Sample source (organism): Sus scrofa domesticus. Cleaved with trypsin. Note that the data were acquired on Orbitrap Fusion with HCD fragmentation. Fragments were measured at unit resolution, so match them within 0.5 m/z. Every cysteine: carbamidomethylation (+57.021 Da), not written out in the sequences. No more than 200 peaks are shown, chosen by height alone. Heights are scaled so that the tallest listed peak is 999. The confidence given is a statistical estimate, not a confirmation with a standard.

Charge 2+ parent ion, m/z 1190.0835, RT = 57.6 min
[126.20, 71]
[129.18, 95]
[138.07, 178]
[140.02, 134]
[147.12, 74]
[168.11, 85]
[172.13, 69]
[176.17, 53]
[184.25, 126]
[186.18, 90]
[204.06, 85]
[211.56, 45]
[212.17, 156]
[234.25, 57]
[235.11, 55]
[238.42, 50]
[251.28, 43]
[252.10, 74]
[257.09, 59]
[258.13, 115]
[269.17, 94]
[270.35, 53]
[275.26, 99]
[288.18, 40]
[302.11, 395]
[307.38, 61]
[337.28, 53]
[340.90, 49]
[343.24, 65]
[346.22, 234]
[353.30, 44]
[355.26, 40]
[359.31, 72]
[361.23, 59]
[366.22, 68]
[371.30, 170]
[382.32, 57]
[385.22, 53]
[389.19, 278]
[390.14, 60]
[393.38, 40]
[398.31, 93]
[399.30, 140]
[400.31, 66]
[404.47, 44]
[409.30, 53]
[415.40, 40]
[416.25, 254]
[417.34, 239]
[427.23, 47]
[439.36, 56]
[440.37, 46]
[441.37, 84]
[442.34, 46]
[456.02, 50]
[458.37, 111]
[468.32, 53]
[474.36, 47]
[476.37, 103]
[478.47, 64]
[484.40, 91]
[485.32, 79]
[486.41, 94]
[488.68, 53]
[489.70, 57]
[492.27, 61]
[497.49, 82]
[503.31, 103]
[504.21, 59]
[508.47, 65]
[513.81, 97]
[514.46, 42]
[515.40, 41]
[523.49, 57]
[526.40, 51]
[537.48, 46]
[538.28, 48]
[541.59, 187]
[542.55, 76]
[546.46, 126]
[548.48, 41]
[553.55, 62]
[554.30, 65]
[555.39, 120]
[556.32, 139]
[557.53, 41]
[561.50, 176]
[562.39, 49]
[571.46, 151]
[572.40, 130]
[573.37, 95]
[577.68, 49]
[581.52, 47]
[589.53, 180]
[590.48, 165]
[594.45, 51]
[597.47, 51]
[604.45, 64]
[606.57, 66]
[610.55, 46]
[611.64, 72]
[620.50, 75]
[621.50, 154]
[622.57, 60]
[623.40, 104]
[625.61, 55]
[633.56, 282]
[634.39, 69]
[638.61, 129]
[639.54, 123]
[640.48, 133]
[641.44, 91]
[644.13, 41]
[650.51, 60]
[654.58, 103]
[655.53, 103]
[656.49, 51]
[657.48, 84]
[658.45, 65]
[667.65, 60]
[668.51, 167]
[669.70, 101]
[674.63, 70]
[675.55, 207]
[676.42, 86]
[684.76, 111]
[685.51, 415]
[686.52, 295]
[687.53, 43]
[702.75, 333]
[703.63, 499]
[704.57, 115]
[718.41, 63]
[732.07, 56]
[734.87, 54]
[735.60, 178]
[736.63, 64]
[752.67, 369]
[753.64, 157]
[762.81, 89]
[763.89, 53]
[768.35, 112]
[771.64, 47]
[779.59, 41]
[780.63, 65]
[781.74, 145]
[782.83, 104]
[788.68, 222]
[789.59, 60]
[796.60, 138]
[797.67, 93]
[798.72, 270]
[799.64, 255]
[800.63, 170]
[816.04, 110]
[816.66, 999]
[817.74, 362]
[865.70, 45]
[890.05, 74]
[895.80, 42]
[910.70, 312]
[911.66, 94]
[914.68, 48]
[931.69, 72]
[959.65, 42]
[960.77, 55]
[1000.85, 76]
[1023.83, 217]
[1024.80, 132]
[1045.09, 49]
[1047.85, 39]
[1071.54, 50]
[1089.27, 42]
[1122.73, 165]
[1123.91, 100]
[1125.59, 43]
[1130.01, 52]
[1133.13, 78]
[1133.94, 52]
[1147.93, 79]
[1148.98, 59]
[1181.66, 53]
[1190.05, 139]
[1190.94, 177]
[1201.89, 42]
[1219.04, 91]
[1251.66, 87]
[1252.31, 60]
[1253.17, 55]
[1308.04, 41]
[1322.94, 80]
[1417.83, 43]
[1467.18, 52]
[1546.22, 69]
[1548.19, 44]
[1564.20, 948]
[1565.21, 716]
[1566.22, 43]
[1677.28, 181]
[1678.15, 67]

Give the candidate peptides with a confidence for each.
1. NPGM[+15.9949]SSLLPSGAEVLNYSEAAQK | 99%

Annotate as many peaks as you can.
816.66 -> b8; 1564.20 -> y15; 1565.21 -> y15 M+1; 703.63 -> b7; 685.51 -> b7-H2O; 817.74 -> b8 M+1; 910.70 -> y8; 633.56 -> y6; 798.72 -> b8-H2O; 416.25 -> b4; 346.22 -> y3; 788.68 -> a8; 1023.83 -> y9; 675.55 -> a7; 1677.28 -> y16; 1122.73 -> y10; 212.17 -> b2; 399.30 -> b4-NH3; 796.60 -> y7; 1024.80 -> y9 M+1; 184.25 -> a2; 546.46 -> y5; 704.57 -> b7 M+1; 503.31 -> b5; 1123.91 -> y10 M+1; 275.26 -> y2; 486.41 -> b5-NH3; 911.66 -> y8 M+1; 269.17 -> b3; 398.31 -> b4-H2O; 1322.94 -> y12; 1000.85 -> b10; 634.39 -> y6 M+1; 1678.15 -> y16 M+1; 251.28 -> b3-H2O; 779.59 -> y7-NH3